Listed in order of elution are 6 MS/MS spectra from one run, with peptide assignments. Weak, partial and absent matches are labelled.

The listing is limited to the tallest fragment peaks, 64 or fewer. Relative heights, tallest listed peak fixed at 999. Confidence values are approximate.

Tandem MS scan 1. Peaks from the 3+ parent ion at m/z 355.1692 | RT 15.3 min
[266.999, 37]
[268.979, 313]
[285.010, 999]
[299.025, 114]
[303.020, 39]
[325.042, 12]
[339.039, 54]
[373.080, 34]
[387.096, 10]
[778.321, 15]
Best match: TAIM[Oxidation]EKHSM (0.40); alternatively TAIMEKHSM[Oxidation] (0.20)
Measured neutral mass: 1062.486 Da
Peak labels (best match): y6 (778.321)

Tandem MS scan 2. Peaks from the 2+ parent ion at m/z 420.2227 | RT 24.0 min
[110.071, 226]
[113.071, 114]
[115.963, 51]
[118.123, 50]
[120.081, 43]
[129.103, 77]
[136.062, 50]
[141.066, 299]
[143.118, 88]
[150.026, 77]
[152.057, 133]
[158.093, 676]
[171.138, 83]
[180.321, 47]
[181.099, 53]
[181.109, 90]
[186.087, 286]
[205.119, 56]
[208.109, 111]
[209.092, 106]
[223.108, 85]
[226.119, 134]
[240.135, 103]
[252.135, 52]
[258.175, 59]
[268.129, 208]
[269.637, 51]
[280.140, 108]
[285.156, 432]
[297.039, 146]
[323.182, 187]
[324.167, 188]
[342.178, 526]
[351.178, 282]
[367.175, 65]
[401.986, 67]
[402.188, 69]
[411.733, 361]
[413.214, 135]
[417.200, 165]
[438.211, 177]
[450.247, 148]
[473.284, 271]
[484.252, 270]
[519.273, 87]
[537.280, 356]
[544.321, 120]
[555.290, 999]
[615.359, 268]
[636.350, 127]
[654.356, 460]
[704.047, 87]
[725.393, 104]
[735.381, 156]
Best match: NAVAAAHSV (0.99)
PTMs: none; Monoisotopic mass: 838.4297 Da; Precursor mass error: +1.3 ppm; Protein: Exocyst complex component 4 (EXOC4, Q96A65); Taxon: Homo sapiens; Measured neutral mass: 838.431 Da; Order not fixed by the main ion series: S8-V9
Peak labels: y2 (205.119), y3 (342.178), y4 (413.214), y5 (484.252), y6 (555.290), y7 (654.356), y8 (725.393), b2 (186.087), b3 (285.156), y3-H2O (324.167), y6-H2O (537.280), y7-H2O (636.350), b3-NH3 (268.129), a2 (158.093), internal-AAH (280.140), internal-AAAH (351.178), internal-AAHS (367.175), immonium H (110.071)

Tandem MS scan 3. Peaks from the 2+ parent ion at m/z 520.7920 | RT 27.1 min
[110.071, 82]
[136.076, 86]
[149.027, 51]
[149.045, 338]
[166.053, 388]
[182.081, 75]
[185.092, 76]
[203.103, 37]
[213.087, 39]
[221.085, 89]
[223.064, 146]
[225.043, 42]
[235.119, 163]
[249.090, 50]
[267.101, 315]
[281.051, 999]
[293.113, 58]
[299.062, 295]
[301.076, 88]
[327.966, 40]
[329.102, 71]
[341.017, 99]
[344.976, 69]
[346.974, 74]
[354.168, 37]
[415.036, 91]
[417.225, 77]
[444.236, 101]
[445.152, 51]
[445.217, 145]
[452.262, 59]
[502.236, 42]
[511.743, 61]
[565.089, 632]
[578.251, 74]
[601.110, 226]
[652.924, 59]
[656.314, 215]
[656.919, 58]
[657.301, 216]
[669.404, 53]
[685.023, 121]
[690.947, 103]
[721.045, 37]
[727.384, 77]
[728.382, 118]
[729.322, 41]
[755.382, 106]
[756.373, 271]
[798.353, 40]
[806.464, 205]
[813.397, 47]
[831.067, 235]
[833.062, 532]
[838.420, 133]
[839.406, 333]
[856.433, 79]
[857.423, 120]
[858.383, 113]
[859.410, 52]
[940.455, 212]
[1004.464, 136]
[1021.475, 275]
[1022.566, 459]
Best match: HPHVANPRL (0.90)
PTMs: none; Monoisotopic mass: 1039.5675 Da; Precursor mass error: +1.8 ppm; Protein: PCI domain-containing protein 2 (PCID2, Q5JVF3); Taxon: Homo sapiens; Measured neutral mass: 1039.569 Da; Order not fixed by the main ion series: V4-L9
Peak labels: y6 (669.404), y7 (806.464), y8(2+) (452.262), b2 (235.119), b3-H2O (354.168), immonium H (110.071)

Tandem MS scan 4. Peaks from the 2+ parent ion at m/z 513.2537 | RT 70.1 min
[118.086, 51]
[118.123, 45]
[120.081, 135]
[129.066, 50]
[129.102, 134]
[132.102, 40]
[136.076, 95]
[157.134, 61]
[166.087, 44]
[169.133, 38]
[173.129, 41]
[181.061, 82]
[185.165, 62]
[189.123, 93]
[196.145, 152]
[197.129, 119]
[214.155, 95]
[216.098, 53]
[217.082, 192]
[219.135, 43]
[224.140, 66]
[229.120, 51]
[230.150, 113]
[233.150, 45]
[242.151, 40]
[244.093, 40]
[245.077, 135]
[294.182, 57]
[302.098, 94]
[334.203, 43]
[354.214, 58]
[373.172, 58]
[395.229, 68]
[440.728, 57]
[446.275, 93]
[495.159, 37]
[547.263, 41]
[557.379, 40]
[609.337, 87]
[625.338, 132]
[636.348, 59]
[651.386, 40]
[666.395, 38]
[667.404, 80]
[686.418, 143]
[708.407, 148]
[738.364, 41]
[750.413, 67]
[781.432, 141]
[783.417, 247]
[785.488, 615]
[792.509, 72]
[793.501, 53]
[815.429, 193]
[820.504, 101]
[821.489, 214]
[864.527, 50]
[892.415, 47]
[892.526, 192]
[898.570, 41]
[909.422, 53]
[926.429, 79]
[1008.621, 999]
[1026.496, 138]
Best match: DEGVMVTKF (0.90)
PTMs: none; Monoisotopic mass: 1024.4899 Da; Precursor mass error: +2.8 ppm; Protein: Interleukin-1 receptor antagonist protein (IL1RN, P18510); Taxon: Homo sapiens; Measured neutral mass: 1024.493 Da; Order not fixed by the main ion series: D1-E2, M5-V6
Peak labels: y1 (166.087), y2 (294.182), y3 (395.229), y5 (625.338), y7 (781.432), b2 (245.077), b3 (302.098), a2 (217.082), immonium F (120.081)

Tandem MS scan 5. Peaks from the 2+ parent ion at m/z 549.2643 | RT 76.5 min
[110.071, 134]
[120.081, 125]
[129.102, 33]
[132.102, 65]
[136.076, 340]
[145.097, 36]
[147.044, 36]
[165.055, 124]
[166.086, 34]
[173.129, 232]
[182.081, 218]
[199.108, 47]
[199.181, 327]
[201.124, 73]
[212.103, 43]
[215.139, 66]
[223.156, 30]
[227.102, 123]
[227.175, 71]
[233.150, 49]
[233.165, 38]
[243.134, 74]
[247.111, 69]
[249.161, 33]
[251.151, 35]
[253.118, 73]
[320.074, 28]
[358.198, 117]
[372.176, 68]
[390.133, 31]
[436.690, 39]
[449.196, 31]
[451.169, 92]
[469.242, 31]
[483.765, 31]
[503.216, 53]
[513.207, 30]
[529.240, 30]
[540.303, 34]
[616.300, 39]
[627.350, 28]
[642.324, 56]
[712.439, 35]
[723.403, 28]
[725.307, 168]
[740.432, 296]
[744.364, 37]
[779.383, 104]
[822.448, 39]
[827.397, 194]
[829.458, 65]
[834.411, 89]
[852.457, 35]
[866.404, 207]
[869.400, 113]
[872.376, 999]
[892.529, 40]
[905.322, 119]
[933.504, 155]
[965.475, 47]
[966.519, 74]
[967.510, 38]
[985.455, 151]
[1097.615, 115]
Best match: IEEMLQTAY (0.99)
PTMs: none; Monoisotopic mass: 1096.5111 Da; Precursor mass error: +2.7 ppm; Protein: General transcription factor IIH subunit 1 (GTF2H1, P32780); Taxon: Homo sapiens; Measured neutral mass: 1096.514 Da; Order not fixed by the main ion series: I1-E2
Peak labels: y1 (182.081), y2 (253.118), b2 (243.134), b3 (372.176), b4 (503.216), b5 (616.300), b6 (744.364), b7-H2O (827.397), a2 (215.139), immonium Y (136.076)

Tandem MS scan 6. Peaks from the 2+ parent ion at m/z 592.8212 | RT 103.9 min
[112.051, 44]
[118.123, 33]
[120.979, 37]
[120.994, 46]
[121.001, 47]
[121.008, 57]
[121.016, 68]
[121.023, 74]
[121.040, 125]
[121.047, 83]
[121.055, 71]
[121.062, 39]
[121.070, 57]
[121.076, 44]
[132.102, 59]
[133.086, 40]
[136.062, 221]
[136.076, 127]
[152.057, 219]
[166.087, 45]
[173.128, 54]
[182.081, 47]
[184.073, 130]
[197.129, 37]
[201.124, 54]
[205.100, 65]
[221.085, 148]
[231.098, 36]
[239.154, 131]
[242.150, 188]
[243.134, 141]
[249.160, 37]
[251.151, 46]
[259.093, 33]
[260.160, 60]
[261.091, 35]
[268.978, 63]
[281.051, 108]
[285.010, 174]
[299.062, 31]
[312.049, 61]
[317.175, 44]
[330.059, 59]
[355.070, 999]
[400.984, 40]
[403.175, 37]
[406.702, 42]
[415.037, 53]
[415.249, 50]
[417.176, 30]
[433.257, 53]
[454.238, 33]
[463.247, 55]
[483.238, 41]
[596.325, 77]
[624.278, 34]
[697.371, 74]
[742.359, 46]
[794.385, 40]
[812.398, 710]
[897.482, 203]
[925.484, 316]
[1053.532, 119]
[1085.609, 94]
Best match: TMLHLTDIQL (0.99)
PTMs: none; Monoisotopic mass: 1183.6271 Da; Precursor mass error: +0.6 ppm; Protein: Phosphatidylinositol-3-phosphatase SAC1 (SACM1L, Q9NTJ5); Taxon: Homo sapiens; Measured neutral mass: 1183.628 Da; Order not fixed by the main ion series: T1-H4
Peak labels: y1 (132.102), y2 (260.160), b4 (483.238), b5 (596.325), b6 (697.371), b7 (812.398), b7(2+) (406.702), b8 (925.484), b8(2+) (463.247), b9 (1053.532), y2-H2O (242.150), y2-NH3 (243.134), b7-H2O (794.385), b8-H2O(2+) (454.238), a2 (205.100), a8 (897.482)

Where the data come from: The sample is from Homo sapiens. Sample details: material: primary tumor tissue (rectum); clinical group: rectum adenocarcinoma; extract: HLA class I peptides (W6/32 immunoprecipitation). Data were acquired on peptides that had not been treated with a protease. The instrument was Orbitrap Ascend.